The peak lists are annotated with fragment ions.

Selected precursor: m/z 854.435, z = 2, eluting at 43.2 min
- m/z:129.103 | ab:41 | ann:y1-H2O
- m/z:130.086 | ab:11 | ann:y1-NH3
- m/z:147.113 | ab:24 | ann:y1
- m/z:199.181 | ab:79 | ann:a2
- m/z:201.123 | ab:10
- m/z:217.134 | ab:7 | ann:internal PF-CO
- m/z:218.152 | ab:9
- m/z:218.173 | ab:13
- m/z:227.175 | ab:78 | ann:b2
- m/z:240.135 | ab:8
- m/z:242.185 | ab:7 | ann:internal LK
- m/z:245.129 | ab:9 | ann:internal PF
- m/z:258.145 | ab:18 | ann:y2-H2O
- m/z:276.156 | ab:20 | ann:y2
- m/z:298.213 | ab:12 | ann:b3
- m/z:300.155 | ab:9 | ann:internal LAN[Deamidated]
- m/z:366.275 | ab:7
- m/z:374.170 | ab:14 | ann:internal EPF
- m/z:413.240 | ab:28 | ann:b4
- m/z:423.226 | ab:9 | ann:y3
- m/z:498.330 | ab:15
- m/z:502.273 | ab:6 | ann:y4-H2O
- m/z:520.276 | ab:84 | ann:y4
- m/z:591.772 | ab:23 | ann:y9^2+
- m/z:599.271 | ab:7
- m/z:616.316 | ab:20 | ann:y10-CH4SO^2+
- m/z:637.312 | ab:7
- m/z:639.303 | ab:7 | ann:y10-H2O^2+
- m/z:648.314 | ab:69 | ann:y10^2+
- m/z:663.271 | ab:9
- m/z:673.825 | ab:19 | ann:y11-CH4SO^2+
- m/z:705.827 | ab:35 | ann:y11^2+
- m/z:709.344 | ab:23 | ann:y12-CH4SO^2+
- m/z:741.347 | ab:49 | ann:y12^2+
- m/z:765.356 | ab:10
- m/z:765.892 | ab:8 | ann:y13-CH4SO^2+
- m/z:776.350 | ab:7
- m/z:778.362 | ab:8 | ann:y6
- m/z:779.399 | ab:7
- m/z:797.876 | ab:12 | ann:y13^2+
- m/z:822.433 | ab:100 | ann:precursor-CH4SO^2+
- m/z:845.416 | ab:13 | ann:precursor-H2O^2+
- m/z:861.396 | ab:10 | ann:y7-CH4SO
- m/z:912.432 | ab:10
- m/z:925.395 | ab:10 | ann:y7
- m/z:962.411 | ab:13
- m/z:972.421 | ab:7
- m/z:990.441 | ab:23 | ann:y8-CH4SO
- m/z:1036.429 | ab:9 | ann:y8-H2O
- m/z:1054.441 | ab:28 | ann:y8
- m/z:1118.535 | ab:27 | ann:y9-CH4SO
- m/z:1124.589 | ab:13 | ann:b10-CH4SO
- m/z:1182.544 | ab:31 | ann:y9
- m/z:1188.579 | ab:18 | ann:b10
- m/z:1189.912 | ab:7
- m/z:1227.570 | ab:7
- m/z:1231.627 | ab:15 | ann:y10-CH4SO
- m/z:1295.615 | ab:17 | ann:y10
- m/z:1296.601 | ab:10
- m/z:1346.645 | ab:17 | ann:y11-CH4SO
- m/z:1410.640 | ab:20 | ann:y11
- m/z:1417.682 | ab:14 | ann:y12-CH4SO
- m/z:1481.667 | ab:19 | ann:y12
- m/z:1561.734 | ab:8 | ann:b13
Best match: LLAN[Deamidated]LKEM[Oxidation]EEPFEK
Probability correct: 99%
Next best: none
Formula: C76H122N16O26S
Monoisotopic mass: 1706.8437 Da
Share of listed intensity explained: 87%
Protein: Adenylosuccinate lyase (ADSL, P30566)
Position in protein: 271-284

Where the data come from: Origin (species): Homo sapiens. Peptides were produced with trypsin as the protease. The fragmentation method was HCD, and the measurements were made on Q Exactive.